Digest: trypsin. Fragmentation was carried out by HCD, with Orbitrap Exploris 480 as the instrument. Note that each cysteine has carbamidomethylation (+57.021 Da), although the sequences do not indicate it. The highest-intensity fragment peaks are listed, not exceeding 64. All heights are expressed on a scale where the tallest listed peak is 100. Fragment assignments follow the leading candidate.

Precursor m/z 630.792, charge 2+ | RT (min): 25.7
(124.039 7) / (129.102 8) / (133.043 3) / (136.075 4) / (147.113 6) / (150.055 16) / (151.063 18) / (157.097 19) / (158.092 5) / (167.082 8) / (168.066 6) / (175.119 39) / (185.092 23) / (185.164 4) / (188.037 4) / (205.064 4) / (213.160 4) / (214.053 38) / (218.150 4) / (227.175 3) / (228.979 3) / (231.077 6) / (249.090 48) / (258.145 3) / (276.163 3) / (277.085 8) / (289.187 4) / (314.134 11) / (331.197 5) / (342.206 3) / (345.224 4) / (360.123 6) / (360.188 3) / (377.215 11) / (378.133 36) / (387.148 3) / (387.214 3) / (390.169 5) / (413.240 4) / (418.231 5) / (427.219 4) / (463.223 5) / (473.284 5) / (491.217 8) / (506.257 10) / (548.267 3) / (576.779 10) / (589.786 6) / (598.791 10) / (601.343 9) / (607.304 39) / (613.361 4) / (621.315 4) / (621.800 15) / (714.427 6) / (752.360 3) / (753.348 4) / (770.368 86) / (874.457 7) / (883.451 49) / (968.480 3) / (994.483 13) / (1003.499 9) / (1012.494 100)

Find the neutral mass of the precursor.
The neutral mass is 1259.569 Da, from (m/z − 1.00728) × 2.

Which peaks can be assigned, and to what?
136.08: immonium Y
158.09: y1-NH3
175.12: y1
185.09: b2-CH4SO
231.08: b2-H2O
249.09: b2
276.16: y2
277.09: internal M(+15.99)E
314.13: b3-CH4SO
360.12: b3-H2O
360.19: y3-NH3
377.22: y3
378.13: b3
390.17: internal M(+15.99)EL
427.22: b4-CH4SO
463.22: a4
491.22: b4
506.26: y4
598.79: precursor-CH4SO^2
607.30: y5
752.36: y6-H2O
753.35: y6-NH3
770.37: y6
883.45: y7
994.48: y8-H2O
1012.49: y8

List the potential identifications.
* TM(+15.99)ELYTETTR [secure, 99%]

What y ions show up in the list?
y1, y2, y3, y4, y5, y6, y7 and y8.